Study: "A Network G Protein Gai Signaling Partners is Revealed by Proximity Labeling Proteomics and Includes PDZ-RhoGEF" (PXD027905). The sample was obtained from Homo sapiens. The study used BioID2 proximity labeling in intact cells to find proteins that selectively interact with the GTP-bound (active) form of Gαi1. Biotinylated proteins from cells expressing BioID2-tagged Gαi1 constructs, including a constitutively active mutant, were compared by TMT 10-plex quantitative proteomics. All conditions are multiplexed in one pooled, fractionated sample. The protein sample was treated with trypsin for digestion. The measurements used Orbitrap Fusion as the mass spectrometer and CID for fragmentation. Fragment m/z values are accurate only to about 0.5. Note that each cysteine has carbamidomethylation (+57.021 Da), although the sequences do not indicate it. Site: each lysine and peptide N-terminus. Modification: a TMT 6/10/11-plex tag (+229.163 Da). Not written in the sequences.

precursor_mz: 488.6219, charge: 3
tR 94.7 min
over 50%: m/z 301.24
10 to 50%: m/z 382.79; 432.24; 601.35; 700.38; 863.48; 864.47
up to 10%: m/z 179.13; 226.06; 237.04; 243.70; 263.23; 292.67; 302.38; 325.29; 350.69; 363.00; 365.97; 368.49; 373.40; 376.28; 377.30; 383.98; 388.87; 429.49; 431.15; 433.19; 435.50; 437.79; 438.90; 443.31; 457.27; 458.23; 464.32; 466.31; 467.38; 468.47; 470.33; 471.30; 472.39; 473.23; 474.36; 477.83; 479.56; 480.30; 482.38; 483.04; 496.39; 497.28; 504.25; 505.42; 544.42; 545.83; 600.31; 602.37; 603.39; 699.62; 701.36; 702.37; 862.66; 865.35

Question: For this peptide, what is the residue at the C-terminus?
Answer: Lysine [K].

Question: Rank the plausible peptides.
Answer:
1. EEIVYPQK	very high, 99%

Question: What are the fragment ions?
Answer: y1 at 376.28, y2 at 504.25, y4(2+) at 382.79, b4 at 700.38, b4(2+) at 350.69, y3(2+) or b3(2+) at 301.24, y5(2+) or b5(2+) at 432.24, y3 or b3 at 601.35, y5 or b5 at 863.48, y1 iso1 at 377.30, b4 iso1 at 701.36

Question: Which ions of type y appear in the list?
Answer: y1, y2 and y4.

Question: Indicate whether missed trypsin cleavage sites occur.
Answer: Count: 0.